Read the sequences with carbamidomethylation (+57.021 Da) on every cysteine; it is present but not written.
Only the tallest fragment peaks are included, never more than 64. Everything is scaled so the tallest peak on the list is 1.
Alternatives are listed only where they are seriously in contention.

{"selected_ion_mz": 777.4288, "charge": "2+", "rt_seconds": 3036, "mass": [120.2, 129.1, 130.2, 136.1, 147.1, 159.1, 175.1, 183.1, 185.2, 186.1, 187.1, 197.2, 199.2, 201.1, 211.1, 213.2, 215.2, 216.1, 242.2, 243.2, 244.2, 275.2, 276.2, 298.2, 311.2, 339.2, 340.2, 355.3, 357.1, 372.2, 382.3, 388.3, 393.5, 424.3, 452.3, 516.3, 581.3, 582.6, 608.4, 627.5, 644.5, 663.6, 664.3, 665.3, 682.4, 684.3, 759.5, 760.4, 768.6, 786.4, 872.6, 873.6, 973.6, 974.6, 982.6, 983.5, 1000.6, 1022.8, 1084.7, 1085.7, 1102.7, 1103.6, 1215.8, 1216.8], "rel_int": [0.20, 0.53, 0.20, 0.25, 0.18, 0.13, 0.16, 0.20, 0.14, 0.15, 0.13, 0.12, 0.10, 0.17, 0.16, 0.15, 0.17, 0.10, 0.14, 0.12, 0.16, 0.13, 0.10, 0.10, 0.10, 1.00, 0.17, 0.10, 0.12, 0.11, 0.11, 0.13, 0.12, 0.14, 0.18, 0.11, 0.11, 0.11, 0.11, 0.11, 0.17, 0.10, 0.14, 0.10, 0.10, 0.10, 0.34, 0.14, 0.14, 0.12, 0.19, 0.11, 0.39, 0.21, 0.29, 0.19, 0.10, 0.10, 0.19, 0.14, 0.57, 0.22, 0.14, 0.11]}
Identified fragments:
- 147.1: y(1)
- 275.2: y(2)
- 388.3: y(3)
- 516.3: y(4)
- 644.5: y(5)
- 759.5: y(6)
- 872.6: y(7)
- 973.6: y(8)
- 1102.7: y(9)
- 1215.8: y(10)
- 608.4: y(10)^2+
- 211.1: b(2)
- 339.2: b(3)
- 452.3: b(4)
- 581.3: b(5)
- 682.4: b(6)
- 129.1: y(1)-H2O
- 1084.7: y(9)-H2O
- 664.3: b(6)-H2O
- 183.1: a(2)
- 311.2: a(3)
- 424.3: a(4)
- 768.6: prec-H2O^2+
- 760.4: y(6) isotope
- 873.6: y(7) isotope
- 974.6: y(8) isotope
- 1103.6: y(9) isotope
- 1216.8: y(10) isotope
Sequences that fit: {"[Gln->pyro-Glu]-QVQIETLDQQLKK": "almost certain, 99%"}
Chemical formula: C68H116N18O23
Precursor error: -1.9 ppm
Matched intensity: 56%
Bonds covered: 11 of 12
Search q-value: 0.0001
Stretches of unproven order: Q1-V2

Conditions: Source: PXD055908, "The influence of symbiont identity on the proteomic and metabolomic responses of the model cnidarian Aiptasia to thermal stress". Organism of origin: Exaiptasia diaphana. Experimental condition: material: host tissue fraction (symbionts removed). The digesting enzyme was trypsin. MS instrument: Orbitrap Fusion Lumos | fragmentation: HCD. MS2 resolution: low (0.5 m/z tolerance).